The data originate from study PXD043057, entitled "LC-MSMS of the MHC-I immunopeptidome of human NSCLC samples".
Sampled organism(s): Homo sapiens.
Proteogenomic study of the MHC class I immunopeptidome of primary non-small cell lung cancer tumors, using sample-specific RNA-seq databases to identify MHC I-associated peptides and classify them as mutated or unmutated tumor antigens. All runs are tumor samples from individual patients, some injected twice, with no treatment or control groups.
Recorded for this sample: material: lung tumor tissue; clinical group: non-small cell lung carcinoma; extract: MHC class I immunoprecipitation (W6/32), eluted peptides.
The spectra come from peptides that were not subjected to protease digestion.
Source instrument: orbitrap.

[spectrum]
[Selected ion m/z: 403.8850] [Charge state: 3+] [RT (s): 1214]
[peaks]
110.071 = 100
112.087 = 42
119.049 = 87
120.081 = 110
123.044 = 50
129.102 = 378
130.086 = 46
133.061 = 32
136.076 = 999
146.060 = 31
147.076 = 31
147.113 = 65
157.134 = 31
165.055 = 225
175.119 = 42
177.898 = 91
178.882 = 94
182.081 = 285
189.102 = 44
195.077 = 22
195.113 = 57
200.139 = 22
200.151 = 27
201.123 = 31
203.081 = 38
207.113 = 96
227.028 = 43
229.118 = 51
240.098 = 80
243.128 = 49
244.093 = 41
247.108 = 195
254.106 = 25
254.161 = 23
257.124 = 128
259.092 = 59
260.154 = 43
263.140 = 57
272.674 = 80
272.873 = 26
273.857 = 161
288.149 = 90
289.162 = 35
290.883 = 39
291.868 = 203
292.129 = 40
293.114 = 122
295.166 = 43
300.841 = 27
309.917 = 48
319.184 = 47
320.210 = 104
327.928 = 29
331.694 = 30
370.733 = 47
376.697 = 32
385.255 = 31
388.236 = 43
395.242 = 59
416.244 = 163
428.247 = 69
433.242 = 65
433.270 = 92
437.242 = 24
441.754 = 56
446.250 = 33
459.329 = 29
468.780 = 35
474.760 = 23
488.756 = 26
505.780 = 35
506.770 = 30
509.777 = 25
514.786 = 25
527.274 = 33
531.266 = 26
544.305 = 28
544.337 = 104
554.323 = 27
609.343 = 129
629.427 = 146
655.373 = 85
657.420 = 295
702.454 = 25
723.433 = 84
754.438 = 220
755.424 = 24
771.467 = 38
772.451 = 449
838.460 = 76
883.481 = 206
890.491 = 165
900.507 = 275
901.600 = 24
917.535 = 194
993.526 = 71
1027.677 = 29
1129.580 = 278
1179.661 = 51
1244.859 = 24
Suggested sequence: RMKKLDQQY (confidence 99%)
Molecular formula: C52H88N16O15S
Theoretical neutral mass: 1208.6336 Da
Backbone bonds with an ion: 8 of 8
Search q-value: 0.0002
Protein's organism: Homo sapiens
Measured neutral mass: 1208.633 Da
Residues whose order the peaks leave open: none
Marked peaks:
mz,ion
112.087,R-NH3 immonium
136.076,Y immonium
182.081,y(1)
260.154,a(2)
272.674,b(4)^2+
288.149,b(2)
292.129,y(2)-H2O
293.114,y(2)-NH3
320.210,b(5)-H2O^2+
388.236,MKK internal
416.244,b(3)
441.754,b(7)-H2O^2+
505.780,b(8)-H2O^2+
514.786,b(8)^2+
527.274,y(8)^2+
544.337,b(4)
629.427,a(5)
657.420,b(5)
754.438,b(6)-H2O
755.424,b(6)-NH3
772.451,b(6)
883.481,b(7)-NH3
900.507,b(7)